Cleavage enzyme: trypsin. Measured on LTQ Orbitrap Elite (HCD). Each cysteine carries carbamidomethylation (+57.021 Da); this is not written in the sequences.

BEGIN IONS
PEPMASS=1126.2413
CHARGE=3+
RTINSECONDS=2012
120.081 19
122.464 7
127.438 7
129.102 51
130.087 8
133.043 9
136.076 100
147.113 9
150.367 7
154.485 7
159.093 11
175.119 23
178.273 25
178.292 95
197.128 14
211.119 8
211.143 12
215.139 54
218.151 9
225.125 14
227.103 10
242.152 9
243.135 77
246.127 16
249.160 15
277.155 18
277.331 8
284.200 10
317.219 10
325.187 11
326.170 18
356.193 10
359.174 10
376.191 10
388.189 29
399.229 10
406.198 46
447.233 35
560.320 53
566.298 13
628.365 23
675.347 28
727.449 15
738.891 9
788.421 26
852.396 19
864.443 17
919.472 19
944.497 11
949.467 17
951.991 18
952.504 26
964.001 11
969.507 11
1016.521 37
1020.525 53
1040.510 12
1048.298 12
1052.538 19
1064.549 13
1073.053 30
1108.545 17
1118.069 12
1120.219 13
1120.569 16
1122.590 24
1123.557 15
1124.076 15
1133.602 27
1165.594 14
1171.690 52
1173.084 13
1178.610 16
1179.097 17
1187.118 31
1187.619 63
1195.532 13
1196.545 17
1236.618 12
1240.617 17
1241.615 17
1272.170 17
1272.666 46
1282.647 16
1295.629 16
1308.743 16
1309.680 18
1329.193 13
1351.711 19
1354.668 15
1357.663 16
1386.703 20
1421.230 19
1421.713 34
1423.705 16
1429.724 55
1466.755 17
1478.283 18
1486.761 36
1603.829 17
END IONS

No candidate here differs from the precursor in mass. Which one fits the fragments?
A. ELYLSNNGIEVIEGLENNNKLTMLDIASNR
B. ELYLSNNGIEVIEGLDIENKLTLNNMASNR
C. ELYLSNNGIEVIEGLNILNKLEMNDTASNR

A, ELYLSNNGIEVIEGLENNNKLTMLDIASNR.

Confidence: 99%
Explained peaks: immonium Y 136.076 | b2 243.135 | y21(2+) M+1 1187.619 | y26(2+) 1429.724 | a2 215.139 | y5 560.320 | y9 1020.525 | b3 406.198 | y23(2+) M+1 1272.666 | y18(2+) 1016.521 | y4 447.233 | y21(2+) 1187.118 | y19(2+) 1073.053 | b3-H2O 388.189 | y6 675.347 | y10 1133.602 | y7 788.421 | y20(2+) 1122.590 | y1 175.119 | y8 919.472 | b24(2+) 1351.711 | y26-NH3(2+) 1421.230 | y17(2+) 951.991 | int(LY) 277.155 | y23(2+) 1272.170 | y14 1603.829 | b21(2+) 1179.097 | y21-NH3(2+) 1178.610 | precursor-NH3(3+) 1120.569 | int(LY-CO) 249.160 | b2-H2O 225.125 | y19-NH3(2+) 1064.549 | y24(2+) 1329.193 | precursor-H2O(3+) 1120.219 | y3 376.191 | y3-NH3 359.174